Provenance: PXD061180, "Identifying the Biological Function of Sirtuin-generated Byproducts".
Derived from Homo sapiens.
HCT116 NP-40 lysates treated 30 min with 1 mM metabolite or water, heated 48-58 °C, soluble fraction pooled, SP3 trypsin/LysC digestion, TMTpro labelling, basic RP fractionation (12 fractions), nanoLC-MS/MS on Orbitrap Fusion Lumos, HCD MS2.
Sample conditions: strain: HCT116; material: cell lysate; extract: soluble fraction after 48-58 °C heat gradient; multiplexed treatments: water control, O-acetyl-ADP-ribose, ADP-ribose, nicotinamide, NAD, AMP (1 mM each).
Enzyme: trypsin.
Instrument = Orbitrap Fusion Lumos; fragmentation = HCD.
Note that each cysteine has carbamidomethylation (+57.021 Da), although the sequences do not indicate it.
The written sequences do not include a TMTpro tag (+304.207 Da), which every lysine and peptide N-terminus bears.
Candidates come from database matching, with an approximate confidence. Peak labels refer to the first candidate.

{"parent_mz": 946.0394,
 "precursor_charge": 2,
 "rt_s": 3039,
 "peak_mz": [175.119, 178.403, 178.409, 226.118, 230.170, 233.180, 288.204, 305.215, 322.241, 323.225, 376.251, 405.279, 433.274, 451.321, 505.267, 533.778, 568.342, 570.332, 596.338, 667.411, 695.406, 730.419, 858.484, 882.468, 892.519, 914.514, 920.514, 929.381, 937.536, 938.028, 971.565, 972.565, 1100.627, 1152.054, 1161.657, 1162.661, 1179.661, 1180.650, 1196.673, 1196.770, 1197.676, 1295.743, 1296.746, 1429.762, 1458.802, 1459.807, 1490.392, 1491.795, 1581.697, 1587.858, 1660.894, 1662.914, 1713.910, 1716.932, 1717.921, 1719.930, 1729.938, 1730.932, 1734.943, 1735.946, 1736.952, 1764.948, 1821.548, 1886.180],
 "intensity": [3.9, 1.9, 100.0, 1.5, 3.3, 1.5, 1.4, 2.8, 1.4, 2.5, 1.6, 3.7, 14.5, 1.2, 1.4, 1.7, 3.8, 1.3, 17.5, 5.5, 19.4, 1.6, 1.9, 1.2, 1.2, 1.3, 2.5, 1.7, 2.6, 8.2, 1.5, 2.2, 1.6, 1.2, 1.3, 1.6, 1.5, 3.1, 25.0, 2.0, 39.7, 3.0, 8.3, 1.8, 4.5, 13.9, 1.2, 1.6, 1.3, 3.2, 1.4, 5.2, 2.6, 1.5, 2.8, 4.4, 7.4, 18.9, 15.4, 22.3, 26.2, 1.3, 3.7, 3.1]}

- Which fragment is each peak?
  175.119 y_1, 288.204 y_2, 305.215 intact tag, 405.279 a_1, 433.274 b_1, 568.342 a_2, 596.338 b_2, 667.411 a_3, 695.406 b_3, 730.419 y_6, 858.484 y_7, 892.519 a_5, 920.514 b_5, 937.536 precursor-NH3(2+), 971.565 y_8, 1161.657 b_7, 1162.661 b_7 M+1, 1179.661 y_10-NH3, 1196.673 y_10, 1295.743 y_11, 1458.802 y_12

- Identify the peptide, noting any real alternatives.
  QYVPQLQNNTILR 0.99

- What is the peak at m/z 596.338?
  At m/z 596.338: b_2, corresponding to the first 2 residues (QY), charge 1+.